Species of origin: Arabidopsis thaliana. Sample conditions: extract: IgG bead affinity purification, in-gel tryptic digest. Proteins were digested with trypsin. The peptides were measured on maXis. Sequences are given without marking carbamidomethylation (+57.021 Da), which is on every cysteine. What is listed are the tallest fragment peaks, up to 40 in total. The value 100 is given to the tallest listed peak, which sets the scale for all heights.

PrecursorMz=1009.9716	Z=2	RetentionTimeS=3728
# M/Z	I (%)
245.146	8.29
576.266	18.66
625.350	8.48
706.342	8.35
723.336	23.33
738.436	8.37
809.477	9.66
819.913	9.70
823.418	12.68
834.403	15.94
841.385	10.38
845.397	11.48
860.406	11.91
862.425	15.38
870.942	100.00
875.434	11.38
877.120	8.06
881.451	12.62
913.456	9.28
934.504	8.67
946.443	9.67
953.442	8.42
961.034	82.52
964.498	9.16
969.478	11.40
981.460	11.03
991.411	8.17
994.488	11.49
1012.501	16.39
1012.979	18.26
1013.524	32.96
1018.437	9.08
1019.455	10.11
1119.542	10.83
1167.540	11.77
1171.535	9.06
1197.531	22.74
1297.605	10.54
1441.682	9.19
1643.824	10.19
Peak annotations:
  706.342 y7
  834.403 y8 +Q
  981.460 y9 +F
  1197.531 y11 +ES
  576.266 b4
  723.336 b5 +F
  1167.540 b9-H2O
Best candidate: [Acetyl]-LYQEFVESFQGDNATTK
Posterior probability: 40%